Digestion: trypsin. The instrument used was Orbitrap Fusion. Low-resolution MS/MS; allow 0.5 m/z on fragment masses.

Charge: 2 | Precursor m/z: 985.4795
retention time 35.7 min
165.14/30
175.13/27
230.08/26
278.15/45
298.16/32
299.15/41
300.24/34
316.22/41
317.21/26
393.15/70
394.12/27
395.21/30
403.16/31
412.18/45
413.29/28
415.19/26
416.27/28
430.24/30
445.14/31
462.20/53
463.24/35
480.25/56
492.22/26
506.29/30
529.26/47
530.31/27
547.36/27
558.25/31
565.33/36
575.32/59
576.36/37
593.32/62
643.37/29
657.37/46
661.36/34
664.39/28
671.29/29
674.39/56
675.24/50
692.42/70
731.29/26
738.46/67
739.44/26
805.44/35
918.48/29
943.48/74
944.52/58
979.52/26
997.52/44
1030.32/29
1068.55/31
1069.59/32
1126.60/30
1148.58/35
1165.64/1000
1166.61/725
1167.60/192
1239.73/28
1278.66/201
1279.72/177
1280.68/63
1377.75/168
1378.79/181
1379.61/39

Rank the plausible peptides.
1) YNDSIVIPASGDSEFSLR, probability 99%

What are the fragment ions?
1165.64 y11
1166.61 y11 isotope
1278.66 y12
1378.79 y13 isotope
1279.72 y12 isotope
1377.75 y13
692.42 b6
393.15 b3
738.46 y6
593.32 b5
575.32 b5-18
480.25 b4
674.39 b6-18
462.20 b4-18
278.15 b2
997.52 y9
565.33 a5
1148.58 y11-17
805.44 b7
1068.55 y10
664.39 a6
175.13 y1
739.44 y6 isotope
979.52 y9-18

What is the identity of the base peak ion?
m/z 1165.64 is labelled y11, which refers to the last 11 residues (PASGDSEFSLR), charge 1+.

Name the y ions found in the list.
y1, y6, y9, y10, y11, y12 and y13.